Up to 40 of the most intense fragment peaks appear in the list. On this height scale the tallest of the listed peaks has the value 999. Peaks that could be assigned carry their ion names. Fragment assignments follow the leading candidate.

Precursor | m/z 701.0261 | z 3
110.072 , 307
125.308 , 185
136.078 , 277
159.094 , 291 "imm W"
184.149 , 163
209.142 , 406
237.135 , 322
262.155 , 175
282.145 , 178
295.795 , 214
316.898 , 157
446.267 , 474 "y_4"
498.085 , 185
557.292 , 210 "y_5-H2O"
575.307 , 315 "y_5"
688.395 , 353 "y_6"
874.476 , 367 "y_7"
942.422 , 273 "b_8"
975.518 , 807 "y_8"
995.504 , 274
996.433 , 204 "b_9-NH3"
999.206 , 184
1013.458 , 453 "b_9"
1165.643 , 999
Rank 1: MPWNLADNAITWLEPTTK
Posterior probability: 90%
Formula: C96H145N23O28S | Calculated monoisotopic mass: 2100.0350 Da | Precursor error: +10.2 ppm | Bonds covered: 7 of 17 | Protein: Radical SAM protein (C3Y92_18835, A0A4P6HPF7)

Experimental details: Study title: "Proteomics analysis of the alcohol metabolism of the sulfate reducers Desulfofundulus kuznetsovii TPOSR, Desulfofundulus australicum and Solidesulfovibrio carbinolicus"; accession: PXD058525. Conditions of this sample: material: cells; genotype: wild type; treatment: electron donor: methanol; dose: 20 mM; medium: sulfate basal medium with cobalt and vitamin B12; time: mid-exponential phase. Protease used: trypsin. Setup: Orbitrap Exploris 480, HCD.